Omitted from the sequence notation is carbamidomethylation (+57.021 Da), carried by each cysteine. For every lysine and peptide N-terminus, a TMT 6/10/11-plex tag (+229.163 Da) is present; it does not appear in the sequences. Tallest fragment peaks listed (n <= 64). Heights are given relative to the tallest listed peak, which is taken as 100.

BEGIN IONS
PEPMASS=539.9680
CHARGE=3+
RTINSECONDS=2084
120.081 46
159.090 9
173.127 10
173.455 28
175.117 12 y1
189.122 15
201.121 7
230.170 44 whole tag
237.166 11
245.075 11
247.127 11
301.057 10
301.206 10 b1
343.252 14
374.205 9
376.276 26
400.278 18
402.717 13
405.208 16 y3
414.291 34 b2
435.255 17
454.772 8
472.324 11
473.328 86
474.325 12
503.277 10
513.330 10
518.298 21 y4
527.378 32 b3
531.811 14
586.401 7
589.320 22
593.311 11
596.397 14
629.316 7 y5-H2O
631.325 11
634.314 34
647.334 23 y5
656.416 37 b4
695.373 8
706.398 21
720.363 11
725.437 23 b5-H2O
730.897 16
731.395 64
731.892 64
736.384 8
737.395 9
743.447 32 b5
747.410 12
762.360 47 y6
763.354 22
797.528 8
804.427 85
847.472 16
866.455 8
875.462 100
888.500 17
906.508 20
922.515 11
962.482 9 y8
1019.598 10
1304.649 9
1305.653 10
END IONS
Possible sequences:
* ALLESLDELTER (very strong, 99%)
Elemental formula: C67[13C]4H121N16[15N]O25
Mass error: -0.1 ppm
Intensity explained: 25%
Backbone bonds with an ion: 10 of 11
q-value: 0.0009
Neutral mass: 1616.882 Da
Stretches of unproven order: T10-E11

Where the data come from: The sample comes from Arabidopsis thaliana. Recorded for this sample: material: seedling. The peptides come from proteins digested with trypsin. MS/MS on Q Exactive, fragmentation by HCD.